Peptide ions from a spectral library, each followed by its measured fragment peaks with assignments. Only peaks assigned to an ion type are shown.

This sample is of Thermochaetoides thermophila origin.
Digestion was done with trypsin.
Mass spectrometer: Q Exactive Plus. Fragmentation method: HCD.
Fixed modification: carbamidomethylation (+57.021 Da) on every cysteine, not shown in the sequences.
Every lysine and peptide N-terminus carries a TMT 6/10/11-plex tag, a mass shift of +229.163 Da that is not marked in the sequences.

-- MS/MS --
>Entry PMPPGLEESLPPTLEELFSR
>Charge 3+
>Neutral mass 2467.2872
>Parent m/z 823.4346
idx	Product m/z	Abund	assignment
1	102.0547	6	imm. E
2	175.1183	5	y1
3	230.1699	7	cleaved tag
4	458.2622	30	b2
5	522.3013	5	y4
6	546.2894	9	y9²⁺
7	594.8156	44	y10²⁺
8	651.3452	4	y5
9	709.3893	33	b5
10	780.3878	8	y6
11	893.4715	7	y7
12	951.5157	20	b7
13	994.5167	10	y8
14	1080.5629	7	b8
15	1091.5708	27	y9
16	1149.5773	23	b9-H2O
17	1167.5896	17	b9
18	1170.6121	5	y10-H2O
19	1171.6084	6	y10-H2O iso1
20	1188.6228	100	y10
21	1252.6793	7	a10
22	1262.6608	4	b10-H2O
23	1280.6733	14	b10
Assignment confidence: high

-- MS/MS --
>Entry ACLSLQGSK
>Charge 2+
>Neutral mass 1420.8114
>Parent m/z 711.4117
idx	Product m/z	Abund	assignment
1	230.1696	100	cleaved tag
2	273.2115	16	a1
3	301.2064	39	b1
4	376.2746	35	y1
5	433.2418	13	a2
6	461.2369	36	b2
7	463.3070	14	y2
8	520.3280	56	y3
9	546.3264	15	a3
10	574.3207	30	b3
11	631.3547	9	y4-NH3
12	633.3584	10	a4
13	648.3871	42	y4
14	661.3522	46	b4
15	702.4080	21	parent-H2O²⁺
16	702.9045	32	parent-NH3²⁺
17	746.4429	8	a5
18	761.4700	27	y5
19	774.4374	30	b5
20	848.5026	49	y6
21	902.4958	35	b6
22	959.5123	14	b7
23	961.5893	25	y7
24	1046.5487	14	b8
25	1121.6167	36	y8
Assignment confidence: high